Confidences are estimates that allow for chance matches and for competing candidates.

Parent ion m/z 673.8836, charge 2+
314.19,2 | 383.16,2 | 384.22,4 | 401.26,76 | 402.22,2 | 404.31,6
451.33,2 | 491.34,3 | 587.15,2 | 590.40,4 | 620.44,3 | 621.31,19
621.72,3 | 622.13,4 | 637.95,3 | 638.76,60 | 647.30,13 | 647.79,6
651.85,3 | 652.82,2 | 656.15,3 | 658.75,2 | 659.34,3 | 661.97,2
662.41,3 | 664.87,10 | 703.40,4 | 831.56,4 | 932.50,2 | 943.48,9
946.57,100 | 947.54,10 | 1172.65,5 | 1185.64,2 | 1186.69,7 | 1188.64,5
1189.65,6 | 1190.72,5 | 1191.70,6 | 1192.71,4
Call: (+304.21)-VSVLGADPER (firm)
Modified residues: a TMTpro tag on the N-terminus | Calculated monoisotopic mass: 1345.7526 Da | Precursor mass error: +0.0 ppm | Backbone bonds with an ion: 7 of 9 | Protein's organism: Streptomyces formicae
Assignments: y3-H2O = 383.16, y3-NH3 = 384.22, y3 = 401.26, y3 isotope = 402.22, b1 = 404.31, b2 = 491.34, b3 = 590.40, prec-H2O++ = 664.87, b4 = 703.40, b6 = 831.56, y9 = 943.48, b7 = 946.57, b7 isotope = 947.54, b9 = 1172.65

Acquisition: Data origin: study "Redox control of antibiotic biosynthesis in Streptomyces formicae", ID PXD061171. This one is from Streptomyces formicae. Sample details: material: whole-cell biomass; medium: SFM agar; time: 5 days growth. Enzymatic digestion was performed using trypsin. The instrument in this experiment was Orbitrap Eclipse; ions were fragmented by CID. The fragment scans are low resolution (about ±0.5 m/z).